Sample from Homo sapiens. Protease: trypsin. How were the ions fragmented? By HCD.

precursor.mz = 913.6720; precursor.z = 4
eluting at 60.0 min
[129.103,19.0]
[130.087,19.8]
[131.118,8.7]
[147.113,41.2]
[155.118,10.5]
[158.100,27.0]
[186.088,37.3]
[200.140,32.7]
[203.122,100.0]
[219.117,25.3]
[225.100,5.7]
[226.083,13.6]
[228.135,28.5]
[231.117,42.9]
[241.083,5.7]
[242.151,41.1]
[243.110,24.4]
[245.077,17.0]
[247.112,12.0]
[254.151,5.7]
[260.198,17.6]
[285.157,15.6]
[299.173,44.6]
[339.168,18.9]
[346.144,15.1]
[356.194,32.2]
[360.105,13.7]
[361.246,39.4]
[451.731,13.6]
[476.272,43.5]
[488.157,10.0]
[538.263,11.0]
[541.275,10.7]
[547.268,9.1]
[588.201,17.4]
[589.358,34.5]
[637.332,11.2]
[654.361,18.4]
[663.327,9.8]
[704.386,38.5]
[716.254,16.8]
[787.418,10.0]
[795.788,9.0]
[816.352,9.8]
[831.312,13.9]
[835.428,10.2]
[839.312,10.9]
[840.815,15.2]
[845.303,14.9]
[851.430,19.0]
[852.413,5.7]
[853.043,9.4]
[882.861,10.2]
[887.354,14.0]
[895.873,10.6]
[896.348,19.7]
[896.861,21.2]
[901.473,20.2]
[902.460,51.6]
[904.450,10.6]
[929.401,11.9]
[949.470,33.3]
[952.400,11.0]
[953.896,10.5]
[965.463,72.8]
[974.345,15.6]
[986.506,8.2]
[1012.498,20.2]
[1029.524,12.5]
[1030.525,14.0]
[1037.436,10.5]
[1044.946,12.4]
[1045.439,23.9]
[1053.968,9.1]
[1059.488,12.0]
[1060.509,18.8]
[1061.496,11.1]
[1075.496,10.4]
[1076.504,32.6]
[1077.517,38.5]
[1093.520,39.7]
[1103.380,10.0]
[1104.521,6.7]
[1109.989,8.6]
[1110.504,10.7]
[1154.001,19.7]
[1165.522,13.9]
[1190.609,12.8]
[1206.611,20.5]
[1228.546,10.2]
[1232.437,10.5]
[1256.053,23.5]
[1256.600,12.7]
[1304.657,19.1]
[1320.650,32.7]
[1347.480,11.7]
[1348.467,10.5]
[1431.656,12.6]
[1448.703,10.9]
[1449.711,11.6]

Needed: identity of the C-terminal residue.
K, lysine.

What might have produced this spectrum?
{"MVDEDQEEEEDKDSILGQIQNLQNM(ox)DLDTIK": "probable", "M(ox)VDEDQEEEEDKDSILGQIQNLQNMDLDTIK": "outside chance"}

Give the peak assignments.
y1-H2O 129.103; y1-NH3 130.087; y1 147.113; a2 203.122; b2 231.117; y2 260.198; internal-LGQ 299.173; b3 346.144; internal-IQN 356.194; internal-DED 360.105; y3 361.246; y4 476.272; y9-H2O++ 538.263; y9++ 547.268; y5 589.358; y6 704.386; y7-CH4SO 787.418; b14-H2O++ 831.312; b15++ 896.861; y8 965.463; y9-CH4SO 1029.524; y9-CH4SO isotope 1030.525; b18-NH3++ 1037.436; y9-NH3 1076.504; y9-NH3 isotope 1077.517; y9 1093.520; y10 1206.611; y11 1320.650; y12 1448.703; y12 isotope 1449.711